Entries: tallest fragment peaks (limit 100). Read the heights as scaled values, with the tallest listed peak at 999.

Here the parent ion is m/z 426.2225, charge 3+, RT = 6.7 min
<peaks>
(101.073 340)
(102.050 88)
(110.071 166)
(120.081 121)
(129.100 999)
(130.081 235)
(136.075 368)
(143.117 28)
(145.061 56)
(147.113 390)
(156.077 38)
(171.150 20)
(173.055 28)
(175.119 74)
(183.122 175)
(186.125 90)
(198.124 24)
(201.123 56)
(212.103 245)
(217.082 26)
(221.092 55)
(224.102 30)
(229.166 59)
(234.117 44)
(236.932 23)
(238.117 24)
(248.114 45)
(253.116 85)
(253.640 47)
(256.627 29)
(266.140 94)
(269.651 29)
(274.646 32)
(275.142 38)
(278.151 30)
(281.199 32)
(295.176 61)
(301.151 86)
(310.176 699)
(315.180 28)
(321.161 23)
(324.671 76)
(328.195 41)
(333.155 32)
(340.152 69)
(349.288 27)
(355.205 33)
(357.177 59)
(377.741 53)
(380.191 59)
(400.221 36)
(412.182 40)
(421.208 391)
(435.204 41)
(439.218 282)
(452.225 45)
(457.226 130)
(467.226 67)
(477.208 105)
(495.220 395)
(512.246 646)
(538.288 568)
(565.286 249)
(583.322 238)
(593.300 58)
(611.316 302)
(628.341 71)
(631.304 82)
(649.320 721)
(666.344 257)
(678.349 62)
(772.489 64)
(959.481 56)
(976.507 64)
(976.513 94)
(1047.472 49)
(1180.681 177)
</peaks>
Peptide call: DGKPNVQVEYK
Probability: 0.99
Formula: C56H89N15O19; Monoisotopic mass: 1275.6459 Da; Precursor error: -0.2 ppm; Explained intensity: 57%; Cleavages seen: 8 of 10; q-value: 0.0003; Residues the ladder does not order: D1-G2, P4-N5
Annotated peaks:
  649.320 y5-NH3
  310.176 y2
  512.246 b5
  538.288 y4
  495.220 b5-NH3
  421.208 y3-H2O
  147.113 y1
  136.075 imm(Y)
  611.316 b6
  439.218 y3
  666.344 y5
  212.103 internal PN
  583.322 a6
  186.125 internal GK
  301.151 b3
  324.671 y5-H2O^2+
  976.507 y8
  380.191 b4-H2O
  357.177 internal QVE
  593.300 b6-H2O
  959.481 y8-NH3
  145.061 a2
  248.114 b5-NH3^2+
  269.651 y4^2+
  256.627 b5^2+
  173.055 b2

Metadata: Proteolytic enzyme: trypsin.